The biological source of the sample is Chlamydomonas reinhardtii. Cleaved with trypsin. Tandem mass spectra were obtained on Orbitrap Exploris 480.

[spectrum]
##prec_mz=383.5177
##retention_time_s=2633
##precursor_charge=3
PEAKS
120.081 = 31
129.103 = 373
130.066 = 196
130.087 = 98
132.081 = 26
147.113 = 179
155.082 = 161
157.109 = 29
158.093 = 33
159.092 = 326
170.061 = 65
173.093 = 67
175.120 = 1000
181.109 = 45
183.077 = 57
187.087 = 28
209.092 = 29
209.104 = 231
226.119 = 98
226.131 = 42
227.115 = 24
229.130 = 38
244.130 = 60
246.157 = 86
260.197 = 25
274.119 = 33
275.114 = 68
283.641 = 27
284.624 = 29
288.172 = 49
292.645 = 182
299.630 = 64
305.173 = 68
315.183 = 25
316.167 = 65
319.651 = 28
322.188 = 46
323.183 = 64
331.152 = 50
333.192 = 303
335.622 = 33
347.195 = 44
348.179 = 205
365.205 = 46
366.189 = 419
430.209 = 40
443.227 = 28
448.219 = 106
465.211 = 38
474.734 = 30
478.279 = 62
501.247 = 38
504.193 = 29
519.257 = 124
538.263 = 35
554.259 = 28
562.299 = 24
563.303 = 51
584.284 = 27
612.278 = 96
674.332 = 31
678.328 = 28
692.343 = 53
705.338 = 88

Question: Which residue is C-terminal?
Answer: Lysine, i.e. K.

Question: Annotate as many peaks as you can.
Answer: 129.103 [y1-18] | 159.092 [Imm-W] | 333.192 [y2] | 147.113 [y1] | 519.257 [y4] | 448.219 [y3] | 130.087 [y1-17] | 612.278 [b5-18] | 705.338 [y5] | 173.093 [a2] | 316.167 [y2-17] | 183.077 [b2-18] | 430.209 [y3-18] | 501.247 [y4-18] | 474.734 [y7^2] | 315.183 [y2-18]

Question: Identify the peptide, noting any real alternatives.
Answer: EADKWADWK
Estimated confidence: 0.99

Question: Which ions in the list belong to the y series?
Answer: y1, y2, y3, y4, y5 and y7.

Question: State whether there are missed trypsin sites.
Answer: The count is 1, after K4.